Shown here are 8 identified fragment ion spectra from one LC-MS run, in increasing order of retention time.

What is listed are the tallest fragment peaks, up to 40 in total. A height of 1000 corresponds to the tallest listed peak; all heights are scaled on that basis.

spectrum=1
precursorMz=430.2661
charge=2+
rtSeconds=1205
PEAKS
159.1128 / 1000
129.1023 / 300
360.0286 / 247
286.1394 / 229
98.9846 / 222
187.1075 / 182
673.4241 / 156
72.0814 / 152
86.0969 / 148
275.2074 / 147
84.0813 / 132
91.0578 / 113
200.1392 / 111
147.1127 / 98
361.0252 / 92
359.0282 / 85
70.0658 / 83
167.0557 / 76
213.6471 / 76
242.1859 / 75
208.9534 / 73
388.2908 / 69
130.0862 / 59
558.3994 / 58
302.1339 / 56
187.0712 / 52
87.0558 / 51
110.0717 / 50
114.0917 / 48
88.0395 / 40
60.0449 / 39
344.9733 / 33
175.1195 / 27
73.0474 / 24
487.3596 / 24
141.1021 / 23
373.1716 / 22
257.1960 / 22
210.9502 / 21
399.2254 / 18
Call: SVDAVIKK
Confidence: 0.99
Could also be: none close
Mods: none
Molecular formula: C38H70N10O12
Explained intensity: 68%
Bond coverage: 6 of 7
Precursor neutral mass: 858.518 Da
Order not fixed by the main ion series: S1-V2
Fragment annotation:
- a1, 60.0449
- V immonium, 72.0814
- K-NH3 immonium, 84.0813
- L/I immonium, 86.0969
- D immonium, 88.0395
- y1-H2O, 129.1023
- y1-NH3, 130.0862
- y1, 147.1127
- a2, 159.1128
- internal DA, 187.0712
- b2, 187.1075
- internal IK, 242.1859
- y2-H2O, 257.1960
- y2, 275.2074
- internal VDA, 286.1394
- b3, 302.1339
- b4, 373.1716
- y3, 388.2908
- internal DAVI, 399.2254
- y4, 487.3596
- y5, 558.3994
- y6, 673.4241

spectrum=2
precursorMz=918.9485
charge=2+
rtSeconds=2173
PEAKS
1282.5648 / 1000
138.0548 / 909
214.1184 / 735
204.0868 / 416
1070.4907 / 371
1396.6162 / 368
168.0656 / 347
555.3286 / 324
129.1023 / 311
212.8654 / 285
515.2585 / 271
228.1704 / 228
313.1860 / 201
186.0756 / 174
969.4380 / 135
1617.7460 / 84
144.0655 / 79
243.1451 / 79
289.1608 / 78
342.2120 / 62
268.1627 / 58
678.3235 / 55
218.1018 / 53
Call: VNVKNPDTGAYYPENR
Confidence: 0.99
Could also be: none close
Mods: none
Molecular formula: C80H121N23O27
Explained intensity: 59%
Bond coverage: 9 of 15
Species: Dreissena polymorpha
Precursor neutral mass: 1835.882 Da
Order not fixed by the main ion series: V1-N2, P6-D7, G9-Y11, P13-E14, N15-R16
Fragment annotation:
- b2, 214.1184
- internal VK, 228.1704
- internal KN, 243.1451
- y2, 289.1608
- b3, 313.1860
- internal NVK, 342.2120
- y4, 515.2585
- b5, 555.3286
- y5, 678.3235
- y8, 969.4380
- y9, 1070.4907
- y11, 1282.5648
- y12, 1396.6162

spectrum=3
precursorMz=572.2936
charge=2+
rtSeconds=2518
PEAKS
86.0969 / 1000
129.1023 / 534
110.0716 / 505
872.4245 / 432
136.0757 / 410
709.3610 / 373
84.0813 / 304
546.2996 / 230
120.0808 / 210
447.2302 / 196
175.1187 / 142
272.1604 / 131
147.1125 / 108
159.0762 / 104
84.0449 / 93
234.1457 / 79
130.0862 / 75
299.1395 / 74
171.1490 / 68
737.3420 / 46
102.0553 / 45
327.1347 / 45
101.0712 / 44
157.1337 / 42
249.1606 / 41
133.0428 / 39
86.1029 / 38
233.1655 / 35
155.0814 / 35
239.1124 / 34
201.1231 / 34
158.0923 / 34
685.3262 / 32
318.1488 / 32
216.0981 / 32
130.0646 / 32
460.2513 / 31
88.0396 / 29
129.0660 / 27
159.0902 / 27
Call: TGIYYVSQGR
Confidence: 0.99
Could also be: none close
Mods: none
Molecular formula: C51H78N14O16
Explained intensity: 57%
Bond coverage: 6 of 9
Species: Dreissena polymorpha
Precursor neutral mass: 1142.573 Da
Order not fixed by the main ion series: T1-G2, S7-G9
Fragment annotation:
- Q-NH3 immonium, 84.0449
- L/I immonium, 86.0969
- Q immonium, 101.0712
- Y immonium, 136.0757
- y1-NH3, 158.0923
- b2, 159.0762
- y1, 175.1187
- internal SQ, 216.0981
- b3, 272.1604
- internal YY-CO, 299.1395
- internal YY, 327.1347
- y4, 447.2302
- y5, 546.2996
- y6, 709.3610
- y7, 872.4245

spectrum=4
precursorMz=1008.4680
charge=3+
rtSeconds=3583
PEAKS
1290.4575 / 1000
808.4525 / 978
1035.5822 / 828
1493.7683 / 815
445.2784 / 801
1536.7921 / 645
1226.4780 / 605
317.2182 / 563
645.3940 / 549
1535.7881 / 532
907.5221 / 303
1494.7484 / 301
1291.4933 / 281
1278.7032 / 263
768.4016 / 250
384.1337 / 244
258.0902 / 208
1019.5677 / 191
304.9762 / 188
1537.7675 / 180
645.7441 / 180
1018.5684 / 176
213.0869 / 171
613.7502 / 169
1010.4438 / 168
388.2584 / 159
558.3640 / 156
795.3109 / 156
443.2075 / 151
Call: VVPDQM(ox)M(ox)SHGGTTDPC(cam)GSVQVYSIGALGK
Confidence: 0.90
Could also be: none close
Mods: oxidation on M6, oxidation on M7 and carbamidomethylation on C16
Molecular formula: C126H203N35O45S3
Explained intensity: 60%
Bond coverage: 10 of 28
Species: Dreissena polymorpha
Precursor neutral mass: 3022.382 Da
Order not fixed by the main ion series: V1-D14, P15-C16, G17-V19, L27-K29
Fragment annotation:
- internal PD, 213.0869
- internal PC(cam), 258.0902
- y3, 317.2182
- y4, 388.2584
- y5, 445.2784
- y6, 558.3640
- y7, 645.3940
- y15 2+, 768.4016
- y8, 808.4525
- y9, 907.5221
- y10-NH3, 1018.5684
- y10-NH3 13C, 1019.5677
- y10, 1035.5822
- y13, 1278.7032
- y15, 1535.7881
- y15 13C, 1536.7921

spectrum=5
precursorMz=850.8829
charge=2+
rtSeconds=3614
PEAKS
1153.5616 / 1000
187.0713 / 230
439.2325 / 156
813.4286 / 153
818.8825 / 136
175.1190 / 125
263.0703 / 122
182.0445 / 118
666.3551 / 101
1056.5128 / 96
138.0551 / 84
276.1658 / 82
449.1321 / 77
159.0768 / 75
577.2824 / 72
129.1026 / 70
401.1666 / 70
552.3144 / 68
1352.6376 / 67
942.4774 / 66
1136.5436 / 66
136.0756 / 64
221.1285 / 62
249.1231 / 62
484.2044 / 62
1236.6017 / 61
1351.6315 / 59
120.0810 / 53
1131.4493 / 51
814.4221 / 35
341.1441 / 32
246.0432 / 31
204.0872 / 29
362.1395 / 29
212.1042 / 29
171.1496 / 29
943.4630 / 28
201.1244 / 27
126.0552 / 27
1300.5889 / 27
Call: GEVDM(ox)PNEFNIYTR
Confidence: 0.99
Could also be: none close
Mods: oxidation on M5
Molecular formula: C73H109N19O26S
Explained intensity: 82%
Bond coverage: 11 of 13
Species: Dreissena polymorpha
Precursor neutral mass: 1699.751 Da
Order not fixed by the main ion series: G1-E2, V3-D4
Fragment annotation:
- F immonium, 120.0810
- Y immonium, 136.0756
- a2, 159.0768
- y1, 175.1190
- b2, 187.0713
- internal PN, 212.1042
- internal DM(ox), 263.0703
- y2, 276.1658
- internal PNE, 341.1441
- internal VDM(ox), 362.1395
- b4, 401.1666
- y3, 439.2325
- b5-CH4SO, 484.2044
- y4, 552.3144
- y9 2+, 577.2824
- y5, 666.3551
- y6, 813.4286
- p-CH4SO 2+, 818.8825
- y7, 942.4774
- y8, 1056.5128
- b10-H2O, 1131.4493
- y9-NH3, 1136.5436
- y9, 1153.5616
- y10-CH4SO, 1236.6017
- y10, 1300.5889
- y11-CH4SO, 1351.6315
- y11-CH4SO 13C, 1352.6376

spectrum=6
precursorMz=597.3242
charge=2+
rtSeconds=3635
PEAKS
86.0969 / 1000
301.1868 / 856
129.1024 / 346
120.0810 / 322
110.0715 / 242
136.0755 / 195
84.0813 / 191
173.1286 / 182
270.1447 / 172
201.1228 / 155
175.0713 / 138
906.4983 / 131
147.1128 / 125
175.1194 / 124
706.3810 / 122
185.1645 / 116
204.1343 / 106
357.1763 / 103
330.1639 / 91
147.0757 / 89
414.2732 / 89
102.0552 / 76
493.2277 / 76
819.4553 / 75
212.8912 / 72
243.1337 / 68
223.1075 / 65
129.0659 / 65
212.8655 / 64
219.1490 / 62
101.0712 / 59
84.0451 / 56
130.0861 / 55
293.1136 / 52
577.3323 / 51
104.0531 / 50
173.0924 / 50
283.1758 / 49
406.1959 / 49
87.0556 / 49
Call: SSLSIEYLPGK
Confidence: 0.99
Could also be: none close
Mods: none
Molecular formula: C54H88N12O18
Explained intensity: 78%
Bond coverage: 9 of 10
Species: Dreissena polymorpha
Precursor neutral mass: 1192.634 Da
Order not fixed by the main ion series: none
Fragment annotation:
- E-H2O immonium, 84.0451
- K-NH3 immonium, 84.0813
- L/I immonium, 86.0969
- E immonium, 102.0552
- y1-H2O, 129.1024
- y1-NH3, 130.0861
- Y immonium, 136.0755
- a2, 147.0757
- y1, 147.1128
- internal SL-CO, 173.1286
- b2, 175.0713
- internal SL, 201.1228
- y2, 204.1343
- internal IE, 243.1337
- b3-H2O, 270.1447
- y3-H2O, 283.1758
- internal EY, 293.1136
- y3, 301.1868
- internal SIE, 330.1639
- b4-H2O, 357.1763
- internal IEY, 406.1959
- y4, 414.2732
- internal SIEY, 493.2277
- y5, 577.3323
- y6, 706.3810
- y7, 819.4553
- y8, 906.4983

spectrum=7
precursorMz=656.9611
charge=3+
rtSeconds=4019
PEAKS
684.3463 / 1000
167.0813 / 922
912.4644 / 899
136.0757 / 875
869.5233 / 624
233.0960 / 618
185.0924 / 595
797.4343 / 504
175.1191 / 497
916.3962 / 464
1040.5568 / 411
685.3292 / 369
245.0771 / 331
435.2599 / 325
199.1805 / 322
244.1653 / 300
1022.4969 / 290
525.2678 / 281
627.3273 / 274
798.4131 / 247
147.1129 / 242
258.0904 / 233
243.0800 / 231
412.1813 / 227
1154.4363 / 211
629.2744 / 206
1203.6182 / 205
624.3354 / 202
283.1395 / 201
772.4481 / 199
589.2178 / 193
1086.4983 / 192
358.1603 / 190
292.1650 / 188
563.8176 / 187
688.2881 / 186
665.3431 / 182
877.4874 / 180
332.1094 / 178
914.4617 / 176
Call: EMSSSDEYKDLGGTFFR
Confidence: 0.90
Could also be: none close
Mods: none
Molecular formula: C85H125N21O31S
Explained intensity: 45%
Bond coverage: 7 of 16
Species: Dreissena polymorpha
Precursor neutral mass: 1967.861 Da
Order not fixed by the main ion series: E1-E7, G13-F16
Fragment annotation:
- Y immonium, 136.0757
- y1, 175.1191
- a2, 233.0960
- b2-H2O, 243.0800
- internal DE, 245.0771
- internal YK, 292.1650
- internal SDE, 332.1094
- y5, 627.3273
- y6, 684.3463
- y7, 797.4343
- y8, 912.4644
- y9, 1040.5568
- b10-H2O, 1154.4363
- y10, 1203.6182

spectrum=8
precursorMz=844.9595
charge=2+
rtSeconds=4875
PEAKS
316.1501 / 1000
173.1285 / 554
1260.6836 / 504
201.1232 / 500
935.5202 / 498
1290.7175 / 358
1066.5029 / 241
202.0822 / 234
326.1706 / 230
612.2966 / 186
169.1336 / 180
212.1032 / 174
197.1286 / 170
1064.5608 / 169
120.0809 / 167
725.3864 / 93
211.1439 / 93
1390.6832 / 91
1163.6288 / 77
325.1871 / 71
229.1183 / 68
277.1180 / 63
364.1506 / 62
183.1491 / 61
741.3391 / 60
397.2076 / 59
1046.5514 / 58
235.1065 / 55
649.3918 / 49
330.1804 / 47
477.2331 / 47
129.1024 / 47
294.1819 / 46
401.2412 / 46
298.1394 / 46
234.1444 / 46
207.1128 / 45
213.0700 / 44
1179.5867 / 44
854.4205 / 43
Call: SIDLPVEPLLSQYSK
Confidence: 0.99
Could also be: none close
Mods: none
Molecular formula: C77H125N17O25
Explained intensity: 71%
Bond coverage: 10 of 14
Species: Dreissena polymorpha
Precursor neutral mass: 1687.904 Da
Order not fixed by the main ion series: S1-I2, P8-L9, S11-Q12, S14-K15
Fragment annotation:
- y1-H2O, 129.1024
- internal PV-CO, 169.1336
- a2, 173.1285
- internal LP-CO, 183.1491
- internal PV, 197.1286
- b2, 201.1232
- internal LP, 211.1439
- internal ID, 229.1183
- y2, 234.1444
- b3-H2O, 298.1394
- b3, 316.1501
- internal DLP, 326.1706
- y3, 397.2076
- y5, 612.2966
- internal PVEPLL, 649.3918
- y6, 725.3864
- y8, 935.5202
- y9-H2O, 1046.5514
- y9, 1064.5608
- y10, 1163.6288
- y11, 1260.6836

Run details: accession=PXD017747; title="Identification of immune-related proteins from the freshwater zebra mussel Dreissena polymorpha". The sample was prepared from Dreissena polymorpha. Digestion enzyme: trypsin. Instrument: Q Exactive HF.